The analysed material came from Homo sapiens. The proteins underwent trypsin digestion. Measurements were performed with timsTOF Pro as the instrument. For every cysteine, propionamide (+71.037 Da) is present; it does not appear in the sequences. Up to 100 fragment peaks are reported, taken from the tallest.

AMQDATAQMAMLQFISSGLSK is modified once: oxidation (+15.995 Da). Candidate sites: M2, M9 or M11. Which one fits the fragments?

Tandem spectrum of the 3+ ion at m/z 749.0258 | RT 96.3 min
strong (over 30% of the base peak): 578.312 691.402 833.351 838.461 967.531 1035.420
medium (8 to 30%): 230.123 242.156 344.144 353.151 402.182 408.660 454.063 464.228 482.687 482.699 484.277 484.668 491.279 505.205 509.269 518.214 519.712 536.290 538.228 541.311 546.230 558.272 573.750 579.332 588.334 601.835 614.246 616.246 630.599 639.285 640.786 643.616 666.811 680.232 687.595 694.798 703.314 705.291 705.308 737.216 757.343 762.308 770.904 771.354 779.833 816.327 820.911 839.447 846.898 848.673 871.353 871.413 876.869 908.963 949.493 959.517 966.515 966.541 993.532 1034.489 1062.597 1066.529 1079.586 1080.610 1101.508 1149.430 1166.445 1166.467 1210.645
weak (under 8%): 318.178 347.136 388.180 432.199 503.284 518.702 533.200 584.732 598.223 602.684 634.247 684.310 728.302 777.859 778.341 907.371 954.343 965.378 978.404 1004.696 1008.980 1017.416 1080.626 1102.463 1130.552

The site turns out to be M2: AM[Oxidation]QDATAQMAMLQFISSGLSK. Take b7 at 705.291, y14 2+ at 770.904 and b8 at 833.351: this evidence fits M2 and not M9. What is seen for y14 2+ at 770.904, b8 at 833.351 and b10 at 1035.420 fits M2 and does not fit M11.

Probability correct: 0.99
Annotation:
347.136: b3
402.182: int(AQMA)
491.279: y5
505.205: a5
533.200: b5
578.312: y6
616.246: b6-H2O
634.247: b6
691.402: y7
705.291: b7
770.904: y14 2+
816.327: b8-NH3
833.351: b8
838.461: y8
949.493: y9-NH3
966.515: y9
1017.416: b10-H2O
1035.420: b10
1062.597: y10-NH3
1102.463: b11-CH4SO
1149.430: b11-NH3
1166.467: b11
1210.645: y11